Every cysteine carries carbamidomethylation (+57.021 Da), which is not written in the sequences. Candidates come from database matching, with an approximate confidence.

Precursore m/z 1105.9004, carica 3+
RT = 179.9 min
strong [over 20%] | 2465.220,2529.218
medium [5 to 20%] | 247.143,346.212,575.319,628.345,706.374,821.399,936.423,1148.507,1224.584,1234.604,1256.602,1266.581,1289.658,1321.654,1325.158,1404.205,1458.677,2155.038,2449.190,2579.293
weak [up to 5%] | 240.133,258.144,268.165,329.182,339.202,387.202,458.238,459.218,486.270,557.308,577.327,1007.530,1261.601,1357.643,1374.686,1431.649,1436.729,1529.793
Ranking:
- VFVVSAALPTLPLQIEDAM[Oxidation]RPDDDETTLSR: 0.90
Modified residues: oxidation on M19; Matched intensity: 67%; Species: Schistosoma mansoni
Fragment ions:
m/z 577.327: y5
m/z 706.374: y6
m/z 821.399: y7
m/z 936.423: y8
m/z 1148.507: y10
m/z 2529.218: y22
m/z 1321.654: y23^2
m/z 247.143: b2
m/z 346.212: b3
m/z 1458.677: y13-CH4SO
m/z 2465.220: y22-CH4SO
m/z 1256.602: y22-NH3^2
m/z 1289.658: y23-CH4SO^2
m/z 240.133: int VSA-H2O
m/z 258.144: int VSA
m/z 329.182: int VSAA
m/z 339.202: int PLQ

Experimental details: This sample is of Schistosoma mansoni origin. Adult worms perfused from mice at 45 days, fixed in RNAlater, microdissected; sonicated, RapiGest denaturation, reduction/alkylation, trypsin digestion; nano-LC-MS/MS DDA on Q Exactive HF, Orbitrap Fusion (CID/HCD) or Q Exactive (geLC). Sample details: material: male head; time: adult, 45 days after mouse infection; sex: male. The proteins were cleaved with trypsin.